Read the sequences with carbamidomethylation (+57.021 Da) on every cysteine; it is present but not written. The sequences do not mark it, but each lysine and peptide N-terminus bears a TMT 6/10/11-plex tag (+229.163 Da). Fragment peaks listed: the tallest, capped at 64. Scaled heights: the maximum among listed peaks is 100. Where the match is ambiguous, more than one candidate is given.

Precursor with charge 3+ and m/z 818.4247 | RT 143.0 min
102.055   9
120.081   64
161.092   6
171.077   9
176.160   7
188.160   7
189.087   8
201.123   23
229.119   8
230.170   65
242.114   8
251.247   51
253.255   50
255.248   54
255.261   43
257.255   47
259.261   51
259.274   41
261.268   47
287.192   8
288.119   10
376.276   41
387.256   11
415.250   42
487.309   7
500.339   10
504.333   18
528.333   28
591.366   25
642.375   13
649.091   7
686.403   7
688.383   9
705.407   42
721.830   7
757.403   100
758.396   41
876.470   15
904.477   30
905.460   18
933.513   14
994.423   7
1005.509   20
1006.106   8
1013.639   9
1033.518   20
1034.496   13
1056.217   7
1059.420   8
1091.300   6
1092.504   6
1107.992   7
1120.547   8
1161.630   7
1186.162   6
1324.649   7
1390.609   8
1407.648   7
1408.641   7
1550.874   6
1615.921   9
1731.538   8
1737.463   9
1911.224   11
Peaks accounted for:
102.055	imm(E)
120.081	imm(F)
230.170	tag ion
287.192	b(1)
288.119	internal TAD
376.276	y(1)
387.256	a(2)
415.250	b(2)
487.309	y(2)-NH3
500.339	a(3)
504.333	y(2)
528.333	b(3)
591.366	y(3)
642.375	b(4)
688.383	y(4)-NH3
705.407	y(4)
757.403	b(5)
904.477	b(6)
933.513	y(6)
1033.518	b(7)
1120.547	b(8)
1161.630	y(8)
1407.648	b(11)
1408.641	b(11) M+1
Best match: GQLNDFESTADIDINSQK 0.99
Modified residues: only the fixed ones
Calculated monoisotopic mass: 2452.2487 Da
Precursor error: +1.4 ppm
Intensity explained: 46%
Bonds covered: 15 of 17
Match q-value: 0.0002
From protein: Vitellinogen open beta-sheet domain-containing protein (MGAL_10B011716, A0A8B6HL13)
Position in protein: 1879-1896
Organism: Mytilus galloprovincialis
Neutral mass: 2452.252 Da
Order not fixed by the main ion series: T9-A10, D13-I14

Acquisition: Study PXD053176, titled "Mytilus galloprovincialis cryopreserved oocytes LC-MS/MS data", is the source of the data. The sample was taken from Mytilus galloprovincialis. Sample details: material: oocytes; multiplexed conditions: seawater control, DMSO 1.5 M, ethylene glycol 1.5 M, each cryoprotectant with flash freezing or monitored slow freezing; fraction: 3. For digestion, trypsin was used. The instrument was LTQ Orbitrap Elite.